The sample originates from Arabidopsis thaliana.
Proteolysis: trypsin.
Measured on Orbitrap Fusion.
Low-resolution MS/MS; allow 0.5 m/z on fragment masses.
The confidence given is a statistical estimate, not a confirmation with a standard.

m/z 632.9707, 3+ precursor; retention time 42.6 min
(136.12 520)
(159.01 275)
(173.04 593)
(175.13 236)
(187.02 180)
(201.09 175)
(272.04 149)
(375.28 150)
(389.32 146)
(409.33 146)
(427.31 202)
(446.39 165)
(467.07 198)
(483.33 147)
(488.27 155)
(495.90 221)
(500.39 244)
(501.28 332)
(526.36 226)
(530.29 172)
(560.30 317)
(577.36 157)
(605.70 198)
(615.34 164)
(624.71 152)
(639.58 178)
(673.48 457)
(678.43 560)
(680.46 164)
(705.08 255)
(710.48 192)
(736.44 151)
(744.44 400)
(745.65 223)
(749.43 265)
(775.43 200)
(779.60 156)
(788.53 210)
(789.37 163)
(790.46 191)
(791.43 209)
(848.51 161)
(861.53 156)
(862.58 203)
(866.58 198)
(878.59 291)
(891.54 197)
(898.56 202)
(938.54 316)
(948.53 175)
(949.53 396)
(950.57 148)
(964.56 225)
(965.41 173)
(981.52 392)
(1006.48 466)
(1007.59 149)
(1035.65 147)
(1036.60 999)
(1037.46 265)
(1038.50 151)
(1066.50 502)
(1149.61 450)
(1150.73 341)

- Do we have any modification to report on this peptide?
  Modified: yes (carbamidomethylation on C13).

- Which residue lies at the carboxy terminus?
  Arginine, i.e. R.

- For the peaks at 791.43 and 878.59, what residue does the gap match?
  A gap of 87.16 fits serine (S), residue mass 87.03.

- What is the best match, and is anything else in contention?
  1) TGYMTGHISASIC[Carbamidomethyl]ELTR | secure

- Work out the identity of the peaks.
  136.12 [imm(Y)], 159.01 [b2], 175.13 [y1], 389.32 [y3], 501.28 [b10-H2O 2+ or y4-NH3], 678.43 [y5], 779.60 [y14-H2O 2+], 788.53 [y14 2+], 791.43 [y6], 878.59 [y7], 898.56 [y16 2+], 948.53 [b9], 949.53 [y8], 950.57 [y8 iso1], 1036.60 [y9], 1037.46 [y9 iso1], 1149.61 [y10], 1150.73 [y10 iso1]

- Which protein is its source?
  Leucine-rich repeat-containing N-terminal plant-type domain-containing protein (AN1_LOCUS13511, A0A654F948), residues 87 to 103; it is shared, with other genes numbering 2.